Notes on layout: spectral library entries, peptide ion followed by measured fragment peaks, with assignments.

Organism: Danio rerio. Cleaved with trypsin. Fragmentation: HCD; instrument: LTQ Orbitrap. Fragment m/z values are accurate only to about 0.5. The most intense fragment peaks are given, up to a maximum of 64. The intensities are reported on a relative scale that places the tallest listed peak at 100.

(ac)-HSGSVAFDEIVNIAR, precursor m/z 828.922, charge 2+
[129.18, 5],
[136.20, 10],
[152.09, 33] (a1),
[175.13, 11] (y1),
[177.10, 5],
[180.09, 5] (b1),
[202.23, 6],
[219.18, 10],
[239.14, 6] (a2),
[249.03, 14] (b2-18),
[267.18, 11] (b2),
[284.11, 11],
[311.17, 4],
[346.07, 4],
[375.18, 6],
[393.16, 8] (b4-18),
[411.18, 7] (b4),
[446.37, 8],
[474.34, 8],
[482.24, 7] (a5),
[485.13, 8],
[492.03, 14],
[503.23, 4],
[510.37, 9] (b5),
[563.16, 5] (b6-18),
[572.38, 5] (y5),
[581.16, 10] (b6),
[627.49, 5],
[629.39, 7],
[661.47, 9],
[673.23, 6],
[685.59, 5] (y6),
[686.28, 6],
[713.03, 5],
[735.84, 5],
[739.71, 10] (y14(2+)),
[795.60, 7],
[811.56, 20],
[814.47, 10] (y7),
[820.01, 100] (p-18(2+)),
[825.01, 8],
[929.48, 16] (y8),
[953.84, 5],
[968.73, 5],
[982.79, 6],
[986.57, 6],
[996.60, 5],
[1040.93, 6],
[1076.63, 23] (y9),
[1077.64, 9] (y9+i),
[1088.37, 6],
[1100.50, 8],
[1105.47, 4],
[1119.55, 4],
[1131.51, 5],
[1147.64, 27] (y10),
[1148.67, 17] (y10+i),
[1246.76, 8] (y11),
[1247.63, 4] (y11+i),
[1333.67, 6] (y12),
[1390.76, 39] (y13),
[1391.74, 19] (y13+i),
[1477.79, 21] (y14),
[1478.71, 19] (y14+i)
Estimated confidence: very likely